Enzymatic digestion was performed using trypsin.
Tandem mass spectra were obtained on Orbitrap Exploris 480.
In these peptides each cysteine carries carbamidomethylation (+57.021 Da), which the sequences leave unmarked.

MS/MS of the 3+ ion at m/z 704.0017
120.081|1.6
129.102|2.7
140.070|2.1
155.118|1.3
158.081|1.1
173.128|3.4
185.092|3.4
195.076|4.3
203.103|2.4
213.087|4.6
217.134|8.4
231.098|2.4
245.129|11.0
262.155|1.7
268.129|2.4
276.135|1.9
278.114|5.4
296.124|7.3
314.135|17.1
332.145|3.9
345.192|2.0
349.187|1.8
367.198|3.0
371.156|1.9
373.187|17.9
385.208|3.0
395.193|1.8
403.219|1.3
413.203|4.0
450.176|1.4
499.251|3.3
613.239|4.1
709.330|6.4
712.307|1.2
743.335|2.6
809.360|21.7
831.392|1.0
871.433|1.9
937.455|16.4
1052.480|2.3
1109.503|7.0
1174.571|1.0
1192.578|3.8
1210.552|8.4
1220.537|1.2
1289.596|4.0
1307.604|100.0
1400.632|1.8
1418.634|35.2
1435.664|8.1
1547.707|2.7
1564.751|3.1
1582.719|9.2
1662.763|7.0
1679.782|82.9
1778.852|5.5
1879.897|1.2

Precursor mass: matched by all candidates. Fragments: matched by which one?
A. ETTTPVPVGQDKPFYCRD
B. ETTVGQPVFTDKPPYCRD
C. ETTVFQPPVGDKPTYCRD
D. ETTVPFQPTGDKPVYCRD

Answer D: ETTVPFQPTGDKPVYCRD. Matched b and y ion counts: 6 for A, 7 for B, 9 for C and 16 for D.

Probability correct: 0.99
Ion assignments: 120.081 [immonium F], 203.103 [a2+], 213.087 [b2-H2O+], 217.134 [int(PF-CO)], 231.098 [b2+], 245.129 [int(PF)], 276.135 [int(FQ)], 314.135 [b3-H2O+], 332.145 [b3+], 371.156 [int(PTGD)], 373.187 [int(PFQ)], 413.203 [b4-H2O+], 450.176 [y3+], 499.251 [int(PTGDK)], 613.239 [y4+], 709.330 [y12-H2O++], 712.307 [y5+], 809.360 [y6+], 831.392 [y14-H2O++], 937.455 [y7+], 1052.480 [y8+], 1109.503 [y9+], 1210.552 [y10+], 1289.596 [y11-H2O+], 1307.604 [y11+], 1418.634 [y12-NH3+], 1435.664 [y12+], 1582.719 [y13+], 1662.763 [y14-NH3+], 1679.782 [y14+], 1778.852 [y15+], 1879.897 [y16+]